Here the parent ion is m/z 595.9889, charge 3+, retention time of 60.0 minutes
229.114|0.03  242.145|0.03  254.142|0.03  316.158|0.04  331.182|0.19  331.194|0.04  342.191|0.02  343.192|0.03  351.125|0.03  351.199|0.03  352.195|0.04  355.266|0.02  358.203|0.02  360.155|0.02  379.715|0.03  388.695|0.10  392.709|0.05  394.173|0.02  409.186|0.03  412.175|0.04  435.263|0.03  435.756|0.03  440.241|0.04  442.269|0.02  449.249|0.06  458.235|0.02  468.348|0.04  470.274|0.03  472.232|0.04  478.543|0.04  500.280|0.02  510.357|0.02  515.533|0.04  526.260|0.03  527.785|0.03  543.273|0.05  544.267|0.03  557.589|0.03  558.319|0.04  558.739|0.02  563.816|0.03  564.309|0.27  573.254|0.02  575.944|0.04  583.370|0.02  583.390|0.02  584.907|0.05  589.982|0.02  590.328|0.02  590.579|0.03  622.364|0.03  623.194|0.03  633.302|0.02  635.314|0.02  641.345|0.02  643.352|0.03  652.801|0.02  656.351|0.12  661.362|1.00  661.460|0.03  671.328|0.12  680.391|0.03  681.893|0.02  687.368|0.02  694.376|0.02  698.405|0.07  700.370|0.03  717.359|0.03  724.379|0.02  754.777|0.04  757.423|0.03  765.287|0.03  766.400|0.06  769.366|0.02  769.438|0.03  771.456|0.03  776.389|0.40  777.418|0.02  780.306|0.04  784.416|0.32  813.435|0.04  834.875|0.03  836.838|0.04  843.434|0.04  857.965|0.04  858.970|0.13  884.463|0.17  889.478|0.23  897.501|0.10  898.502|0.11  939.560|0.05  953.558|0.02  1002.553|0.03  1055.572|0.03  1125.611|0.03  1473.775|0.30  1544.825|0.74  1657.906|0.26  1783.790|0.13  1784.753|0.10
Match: AGIADDKIILDPGVGFGK
Conf.: 99%
Modified residues: none
Molecular formula: C81H132N20O25
Calculated mass: 1784.9672 Da
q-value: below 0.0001
Observed mass: 1784.945 Da
Order not shown by the fragments: G13-G15, F16-K18
Ion assignments:
| m/z | ion |
|---|---|
| 242.145 | b3+ |
| 331.182 | y7++ |
| 351.199 | y3+ |
| 355.266 | int KII |
| 388.695 | y8++ |
| 392.709 | b8++ |
| 440.241 | b9-H2O++ |
| 449.249 | b9++ |
| 458.235 | int PGVGF |
| 468.348 | int KIIL |
| 472.232 | int DDKI |
| 558.319 | y11++ |
| 564.309 | y6+ |
| 589.982 | parent-H2O+++ |
| 590.328 | parent-NH3+++ |
| 622.364 | y12++ |
| 661.362 | y7+ |
| 671.328 | b7+ |
| 766.400 | b8-H2O+ |
| 776.389 | y8+ |
| 784.416 | b8+ |
| 857.965 | y17++ |
| 889.478 | y9+ |
| 897.501 | b9+ |
| 898.502 | b9+ iso1 |
| 1002.553 | y10+ |
| 1125.611 | b11+ |
| 1473.775 | y14+ |
| 1544.825 | y15+ |
| 1657.906 | y16+ |

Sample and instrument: Digestion protease: trypsin.